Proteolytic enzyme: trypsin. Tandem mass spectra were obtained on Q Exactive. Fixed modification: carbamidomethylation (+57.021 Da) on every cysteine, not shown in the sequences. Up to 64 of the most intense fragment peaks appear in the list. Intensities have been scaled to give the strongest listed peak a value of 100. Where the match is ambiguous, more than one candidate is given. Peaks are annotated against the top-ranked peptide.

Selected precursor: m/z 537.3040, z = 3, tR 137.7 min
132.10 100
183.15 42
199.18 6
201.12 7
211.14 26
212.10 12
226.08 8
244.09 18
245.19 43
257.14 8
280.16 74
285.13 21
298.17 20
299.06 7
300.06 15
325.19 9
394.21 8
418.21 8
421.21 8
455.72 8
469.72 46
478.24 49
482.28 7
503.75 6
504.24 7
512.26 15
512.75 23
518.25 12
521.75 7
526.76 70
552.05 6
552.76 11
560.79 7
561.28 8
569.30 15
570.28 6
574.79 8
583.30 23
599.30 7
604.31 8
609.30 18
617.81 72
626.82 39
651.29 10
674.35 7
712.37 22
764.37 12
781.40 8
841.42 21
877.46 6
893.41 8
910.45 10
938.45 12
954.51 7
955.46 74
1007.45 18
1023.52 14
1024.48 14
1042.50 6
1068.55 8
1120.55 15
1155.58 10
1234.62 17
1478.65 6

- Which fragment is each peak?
  y1 +L: 132.10
y2 +L: 245.19
b2 +HF: 285.13
b5 +KDA: 599.30
b6 +I: 712.37
b7 +E: 841.42
b7^2: 421.21
b8 +N: 955.46
b8^2: 478.24
b9^2 +P: 526.76
b10^2 +L: 583.30
b11^2 +S: 626.82
b8-NH3^2: 469.72
b9-NH3^2: 518.25
b10-NH3^2: 574.79
b11-H2O: 1234.62
b11-H2O^2: 617.81
b12-H2O^2: 674.35
a2: 257.14
PL-CO internal: 183.15
LS internal: 201.12
PL internal: 211.14
NP internal: 212.10
EN-H2O internal: 226.08
EN internal: 244.09
PLS-H2O internal: 280.16
PLS internal: 298.17
NPL internal: 325.19

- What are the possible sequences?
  {"HFKDAIENPLSLLL": "99%"}

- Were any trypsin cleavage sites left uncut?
  1, located after K3.